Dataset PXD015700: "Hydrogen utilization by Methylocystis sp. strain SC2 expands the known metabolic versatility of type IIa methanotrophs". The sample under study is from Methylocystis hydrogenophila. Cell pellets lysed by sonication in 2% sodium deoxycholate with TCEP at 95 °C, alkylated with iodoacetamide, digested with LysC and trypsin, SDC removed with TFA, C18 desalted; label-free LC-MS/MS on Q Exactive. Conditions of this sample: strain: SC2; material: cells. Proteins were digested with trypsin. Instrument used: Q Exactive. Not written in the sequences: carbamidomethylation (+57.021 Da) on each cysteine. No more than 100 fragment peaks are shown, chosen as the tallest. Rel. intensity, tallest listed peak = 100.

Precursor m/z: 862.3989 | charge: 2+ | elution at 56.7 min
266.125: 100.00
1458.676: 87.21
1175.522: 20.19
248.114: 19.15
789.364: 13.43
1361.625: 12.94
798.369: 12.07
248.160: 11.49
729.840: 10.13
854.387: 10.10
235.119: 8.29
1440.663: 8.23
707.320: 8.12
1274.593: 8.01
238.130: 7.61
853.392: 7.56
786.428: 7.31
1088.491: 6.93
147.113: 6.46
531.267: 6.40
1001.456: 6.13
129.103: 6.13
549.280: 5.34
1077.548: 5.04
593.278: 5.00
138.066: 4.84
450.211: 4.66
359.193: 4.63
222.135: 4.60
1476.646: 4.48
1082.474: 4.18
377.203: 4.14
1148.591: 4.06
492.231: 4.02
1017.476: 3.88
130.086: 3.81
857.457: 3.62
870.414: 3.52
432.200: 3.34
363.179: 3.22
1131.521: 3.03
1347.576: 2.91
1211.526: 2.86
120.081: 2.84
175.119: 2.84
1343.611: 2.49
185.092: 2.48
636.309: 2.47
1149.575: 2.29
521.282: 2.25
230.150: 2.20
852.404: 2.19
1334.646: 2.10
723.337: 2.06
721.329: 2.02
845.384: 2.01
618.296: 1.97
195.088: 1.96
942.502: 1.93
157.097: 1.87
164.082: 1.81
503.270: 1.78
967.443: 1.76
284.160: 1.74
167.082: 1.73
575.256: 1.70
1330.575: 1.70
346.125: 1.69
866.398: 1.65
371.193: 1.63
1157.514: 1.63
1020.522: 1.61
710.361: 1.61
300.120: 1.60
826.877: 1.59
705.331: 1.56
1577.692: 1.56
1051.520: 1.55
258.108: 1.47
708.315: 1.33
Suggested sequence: AGHPSVSSFFNTDETK
ID confidence: very high
Modified residues: none; Chemical formula: C75H110N20O27; Matched intensity: 87%; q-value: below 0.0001; Precursor neutral mass: 1722.783 Da
Ion assignments:
  120.081 imm F
  129.103 y1-H2O
  130.086 y1-NH3
  147.113 y1
  157.097 internal PS-CO
  167.082 internal PS-H2O
  185.092 internal PS
  195.088 internal GH
  230.150 y2-H2O
  235.119 internal HP
  238.130 a3
  248.114 b3-H2O
  248.160 y2
  266.125 b3
  284.160 internal PSV
  346.125 internal TDE
  359.193 y3-H2O
  363.179 b4
  371.193 internal PSVS
  377.203 y3
  432.200 b5-H2O
  450.211 b5
  492.231 y4
  521.282 a6
  531.267 b6-H2O
  549.280 b6
  593.278 y5
  618.296 b7-H2O
  636.309 b7
  705.331 b8-H2O
  707.320 y6
  721.329 y13-NH3++
  723.337 b8
  729.840 y13++
  789.364 y14-H2O++
  798.369 y14++
  826.877 y15++
  852.404 b9-H2O
  853.392 p-H2O++
  854.387 y7
  870.414 b9
  1001.456 y8
  1017.476 b10
  1088.491 y9
  1131.521 b11
  1157.514 y10-H2O
  1175.522 y10
  1274.593 y11
  1330.575 b13-NH3
  1343.611 y12-H2O
  1361.625 y12
  1440.663 y13-H2O
  1458.676 y13
  1476.646 b14
  1577.692 b15